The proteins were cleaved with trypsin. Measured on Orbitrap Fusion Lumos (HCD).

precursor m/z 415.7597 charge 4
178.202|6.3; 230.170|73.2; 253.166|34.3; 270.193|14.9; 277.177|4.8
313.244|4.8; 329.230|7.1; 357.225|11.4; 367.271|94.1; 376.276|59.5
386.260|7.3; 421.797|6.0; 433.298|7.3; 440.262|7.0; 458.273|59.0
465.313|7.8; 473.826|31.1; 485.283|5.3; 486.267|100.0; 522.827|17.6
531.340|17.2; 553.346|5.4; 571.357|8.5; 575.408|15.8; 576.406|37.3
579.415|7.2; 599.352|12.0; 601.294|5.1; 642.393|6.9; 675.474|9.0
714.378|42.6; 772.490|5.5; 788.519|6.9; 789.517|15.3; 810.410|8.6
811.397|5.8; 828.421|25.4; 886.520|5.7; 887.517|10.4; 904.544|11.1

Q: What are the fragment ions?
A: 376.276 y1 +K[+229.1629]; 367.271 y2++ +K[+229.1629]; 473.826 y4++ +NV; 531.340 y5++ +D; 270.193 b2 +LR; 357.225 b3 +S; 486.267 b4 +E; 599.352 b5 +I; 714.378 b6 +D; 828.421 b7 +N; 465.313 y4-NH3++; 522.827 y5-NH3++; 253.166 b2-NH3; 810.410 b7-H2O; 811.397 b7-NH3; 329.230 a3; 458.273 a4; 571.357 a5; 230.170 cleaved tag

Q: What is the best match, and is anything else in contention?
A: LRSEIDNVK[+229.1629]K[+229.1629]
Confidence in the match: almost certain
Not ruled out: none

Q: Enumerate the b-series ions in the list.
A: b2, b3, b4, b5, b6 and b7.